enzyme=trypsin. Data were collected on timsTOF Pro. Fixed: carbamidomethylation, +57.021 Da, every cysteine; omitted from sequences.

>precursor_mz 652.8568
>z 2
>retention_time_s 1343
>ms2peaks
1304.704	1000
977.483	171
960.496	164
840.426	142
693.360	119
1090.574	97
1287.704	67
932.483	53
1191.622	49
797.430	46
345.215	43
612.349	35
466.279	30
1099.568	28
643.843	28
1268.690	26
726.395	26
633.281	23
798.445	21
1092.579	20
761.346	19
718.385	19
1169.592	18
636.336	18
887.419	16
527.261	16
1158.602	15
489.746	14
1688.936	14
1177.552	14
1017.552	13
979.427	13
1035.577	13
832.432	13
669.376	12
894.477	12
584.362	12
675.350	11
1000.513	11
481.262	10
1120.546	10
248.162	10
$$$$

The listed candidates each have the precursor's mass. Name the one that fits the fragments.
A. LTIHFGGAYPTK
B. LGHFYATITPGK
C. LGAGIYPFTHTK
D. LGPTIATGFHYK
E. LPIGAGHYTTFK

Choice A (LTIHFGGAYPTK). Matched b and y ion counts: 14 for A, 2 for B, 3 for C, 2 for D and 2 for E.

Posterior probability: 99%
Interpreted peaks:
248.16 y2
345.22 y3
584.36 a5
612.35 b5
636.34 y6
643.84 prec-H2O(2+)
669.38 b6
675.35 y7-H2O
693.36 y7
726.40 b7
797.43 b8
840.43 y8
960.50 b9
977.48 y9
1090.57 y10
1158.60 b11
1191.62 y11
1304.70 prec